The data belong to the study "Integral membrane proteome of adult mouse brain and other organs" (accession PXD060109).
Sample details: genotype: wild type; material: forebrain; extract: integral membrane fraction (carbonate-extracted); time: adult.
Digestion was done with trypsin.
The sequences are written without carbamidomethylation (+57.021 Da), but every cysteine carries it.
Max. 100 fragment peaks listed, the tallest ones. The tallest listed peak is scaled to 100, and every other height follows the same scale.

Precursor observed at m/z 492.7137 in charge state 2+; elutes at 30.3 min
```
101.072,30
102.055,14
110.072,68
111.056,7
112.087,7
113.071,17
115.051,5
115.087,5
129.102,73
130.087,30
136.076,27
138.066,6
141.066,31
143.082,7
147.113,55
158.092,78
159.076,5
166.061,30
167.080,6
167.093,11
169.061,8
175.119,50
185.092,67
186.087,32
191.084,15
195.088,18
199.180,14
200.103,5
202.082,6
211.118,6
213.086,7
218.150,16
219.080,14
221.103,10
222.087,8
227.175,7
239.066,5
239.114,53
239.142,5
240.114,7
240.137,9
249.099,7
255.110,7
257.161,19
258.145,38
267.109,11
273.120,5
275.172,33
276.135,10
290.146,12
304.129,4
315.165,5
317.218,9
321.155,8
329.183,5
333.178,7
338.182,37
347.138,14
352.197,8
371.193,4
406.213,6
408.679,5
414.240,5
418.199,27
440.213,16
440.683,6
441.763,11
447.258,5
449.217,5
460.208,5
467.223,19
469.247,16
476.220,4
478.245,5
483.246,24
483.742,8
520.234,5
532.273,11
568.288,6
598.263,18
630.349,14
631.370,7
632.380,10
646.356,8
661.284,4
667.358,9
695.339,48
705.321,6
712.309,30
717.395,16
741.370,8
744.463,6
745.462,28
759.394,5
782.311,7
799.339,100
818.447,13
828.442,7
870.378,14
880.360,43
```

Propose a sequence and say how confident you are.
NASNMEYR
Match confidence: 99%

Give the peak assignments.
ion	m/z
Imm-E	102.055
Imm-R-NH3	112.087
Imm-Y	136.076
a2	158.092
b2-NH3	169.061
y1	175.119
b2	186.087
b3-H2O	255.110
b3	273.120
y2-NH3	321.155
y2	338.182
y3-H2O	449.217
y3	467.223
y4	598.263
y5	712.309
y6-NH3	782.311
y6	799.339
y7	870.378

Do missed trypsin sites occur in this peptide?
Zero.